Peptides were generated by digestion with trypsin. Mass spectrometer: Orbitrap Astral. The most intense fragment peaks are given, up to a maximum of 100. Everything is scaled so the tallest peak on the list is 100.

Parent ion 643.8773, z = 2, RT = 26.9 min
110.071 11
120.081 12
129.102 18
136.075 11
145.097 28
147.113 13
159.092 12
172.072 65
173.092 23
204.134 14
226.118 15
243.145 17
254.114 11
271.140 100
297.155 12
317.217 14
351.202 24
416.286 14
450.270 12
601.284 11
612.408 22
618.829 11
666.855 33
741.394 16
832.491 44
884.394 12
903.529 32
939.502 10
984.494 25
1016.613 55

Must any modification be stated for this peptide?
No modification to report.

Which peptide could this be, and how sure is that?
NGVLAGYPVVGIK [99%]

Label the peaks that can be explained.
147.113 (y1) | 317.217 (y3) | 416.286 (y4) | 612.408 (y6) | 832.491 (y8) | 903.529 (y9) | 1016.613 (y10) | 172.072 (b2) | 271.140 (b3) | 129.102 (y1-H2O) | 254.114 (b3-NH3) | 243.145 (a3) | 136.075 (imm Y)
Likely interfering peptide: TAQGWGYAVFGK (2+), giving 173.092 (b2) | 204.134 (y2) | 351.202 (y3) | 450.270 (y4) | 741.394 (y7) | 984.494 (y9)